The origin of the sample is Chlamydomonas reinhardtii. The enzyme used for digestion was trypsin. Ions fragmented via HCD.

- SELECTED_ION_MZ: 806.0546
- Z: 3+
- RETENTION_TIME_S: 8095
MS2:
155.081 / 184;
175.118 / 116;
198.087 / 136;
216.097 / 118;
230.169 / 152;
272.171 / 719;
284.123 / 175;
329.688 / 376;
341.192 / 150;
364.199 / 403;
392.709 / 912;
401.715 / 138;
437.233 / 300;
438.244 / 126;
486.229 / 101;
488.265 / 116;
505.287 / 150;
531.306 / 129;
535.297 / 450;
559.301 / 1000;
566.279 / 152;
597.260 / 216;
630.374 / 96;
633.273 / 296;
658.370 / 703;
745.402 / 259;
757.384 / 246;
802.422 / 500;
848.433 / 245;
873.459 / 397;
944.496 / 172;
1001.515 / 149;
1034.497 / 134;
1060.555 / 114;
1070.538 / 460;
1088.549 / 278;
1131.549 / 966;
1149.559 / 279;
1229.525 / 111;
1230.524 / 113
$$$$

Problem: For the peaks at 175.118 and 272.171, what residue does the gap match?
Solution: gap=97.053; residue=proline (P); residue mass=97.053

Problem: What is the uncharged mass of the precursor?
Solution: M = (m/z − 1.00728) × 3 = 2415.142 Da.

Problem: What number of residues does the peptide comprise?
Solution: The peptide is 25 residues long.

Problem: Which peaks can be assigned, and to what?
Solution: 175.118 = y1 +R, 272.171 = y2 +P, 633.273 = y5 +PPS(ph), 1229.525 = y12, 488.265 = b4, 559.301 = b5 +A, 658.370 = b6 +V, 745.402 = b7 +S, 802.422 = b8 +G, 873.459 = b9 +A, 944.496 = b10 +A, 1001.515 = b11 +G, 1088.549 = b12 +S, 341.192 = y3-H3PO4, 438.244 = y4-H3PO4, 535.297 = y5-H3PO4, 848.433 = y9-H3PO4, 1034.497 = y11-H3PO4, 1131.549 = y12-H3PO4, 566.279 = y12-H3PO4++, 1070.538 = b12-H2O, 531.306 = a5, 630.374 = a6, 1060.555 = a12, 155.081 = int(PG), 198.087 = int(SGA-H2O), 216.097 = int(SGA), 284.123 = int(PGE), 230.169 = tag ion, 1230.524 = y12 M+1

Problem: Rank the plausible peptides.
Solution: (tmt)-SGGGAVSGAAGSVPGEGGAQPPS(ph)PR
Match probability: 99%
Other candidates: none

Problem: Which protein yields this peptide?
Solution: Pherophorin domain-containing protein (CHLRE_04g232202v5, A0A2K3DV10), residues 1801 to 1825.